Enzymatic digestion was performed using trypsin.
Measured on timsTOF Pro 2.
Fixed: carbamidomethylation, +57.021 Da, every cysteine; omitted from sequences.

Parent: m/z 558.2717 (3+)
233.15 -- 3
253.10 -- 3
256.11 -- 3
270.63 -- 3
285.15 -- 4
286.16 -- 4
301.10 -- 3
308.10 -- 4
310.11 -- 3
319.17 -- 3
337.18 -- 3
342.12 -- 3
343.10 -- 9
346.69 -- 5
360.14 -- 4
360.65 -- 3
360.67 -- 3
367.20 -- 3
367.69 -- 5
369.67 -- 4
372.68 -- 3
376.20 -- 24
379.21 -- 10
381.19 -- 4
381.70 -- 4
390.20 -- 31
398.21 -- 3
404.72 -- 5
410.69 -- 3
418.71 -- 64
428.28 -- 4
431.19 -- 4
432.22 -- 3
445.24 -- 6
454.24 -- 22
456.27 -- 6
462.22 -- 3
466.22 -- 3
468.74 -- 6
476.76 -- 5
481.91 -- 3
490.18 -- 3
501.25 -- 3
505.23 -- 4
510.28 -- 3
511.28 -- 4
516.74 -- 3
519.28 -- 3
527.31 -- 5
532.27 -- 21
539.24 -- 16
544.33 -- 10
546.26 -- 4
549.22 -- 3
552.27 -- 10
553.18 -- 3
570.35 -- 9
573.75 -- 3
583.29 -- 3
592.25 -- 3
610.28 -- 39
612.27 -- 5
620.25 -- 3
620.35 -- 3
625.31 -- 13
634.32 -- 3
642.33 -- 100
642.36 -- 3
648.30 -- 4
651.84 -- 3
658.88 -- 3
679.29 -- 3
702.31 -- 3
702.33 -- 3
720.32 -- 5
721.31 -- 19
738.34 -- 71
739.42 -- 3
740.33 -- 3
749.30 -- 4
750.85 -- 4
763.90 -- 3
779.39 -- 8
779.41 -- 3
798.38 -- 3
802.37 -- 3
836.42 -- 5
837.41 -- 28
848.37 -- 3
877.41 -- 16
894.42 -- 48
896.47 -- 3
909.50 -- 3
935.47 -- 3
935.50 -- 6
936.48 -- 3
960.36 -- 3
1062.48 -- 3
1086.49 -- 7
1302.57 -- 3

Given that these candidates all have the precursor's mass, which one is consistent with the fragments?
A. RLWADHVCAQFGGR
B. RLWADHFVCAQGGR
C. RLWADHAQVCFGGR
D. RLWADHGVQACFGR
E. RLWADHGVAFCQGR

Best fit: D

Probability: 0.99
Matched peaks:
310.11	internal DHG
369.67	y6(2+)
379.21	y3
381.19	b6-H2O(2+)
390.20	b6(2+)
410.69	y7-NH3(2+)
418.71	b7(2+)
428.28	a3
456.27	b3
510.28	b4-NH3
527.31	b4
532.27	b9(2+)
539.24	y4
552.27	precursor-H2O(3+)
573.75	y10(2+)
610.28	y5
625.31	b5-NH3
642.33	b5
702.31	y12(2+)
721.31	y6-NH3
738.34	y6
779.39	b6
836.42	b7
837.41	y7
877.41	y8-NH3
894.42	y8
935.50	b8